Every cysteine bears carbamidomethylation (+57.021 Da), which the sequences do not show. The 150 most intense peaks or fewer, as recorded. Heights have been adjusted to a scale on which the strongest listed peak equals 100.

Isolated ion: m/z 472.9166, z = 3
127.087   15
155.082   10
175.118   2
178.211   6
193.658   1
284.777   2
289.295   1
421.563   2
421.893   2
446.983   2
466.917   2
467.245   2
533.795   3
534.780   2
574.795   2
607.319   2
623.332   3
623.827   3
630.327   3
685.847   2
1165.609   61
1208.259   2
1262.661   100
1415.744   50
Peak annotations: 127.087 is a2+, 155.082 is b2+, 175.118 is y1+, 466.917 is p-H2O+++, 467.245 is p-NH3+++, 534.780 is y11++, 574.795 is y12-NH3++, 1165.609 is y12+, 1262.661 is y13+
Candidates, best first:
1. GPPPGPSRPSPGSAR, 0.90
Precursor mass error: +0.7 ppm
Matched intensity: 70%
Cleavages seen: 4 of 14
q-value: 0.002
From protein: Serine/arginine repetitive matrix protein 2-like (LOC113508830, A0A7E5X5N9)
Residues: 412-426
Residues the ladder does not order: G1-P2, G5-A14

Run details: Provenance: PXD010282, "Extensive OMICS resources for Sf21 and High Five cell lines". Organisms in this study: Spodoptera frugiperda and Trichoplusia ni. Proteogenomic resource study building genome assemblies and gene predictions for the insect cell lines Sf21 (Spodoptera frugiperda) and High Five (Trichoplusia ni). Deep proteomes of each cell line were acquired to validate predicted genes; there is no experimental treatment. Proteolysis: trypsin. Charge deconvolution was applied to those fragments whose charge was readable.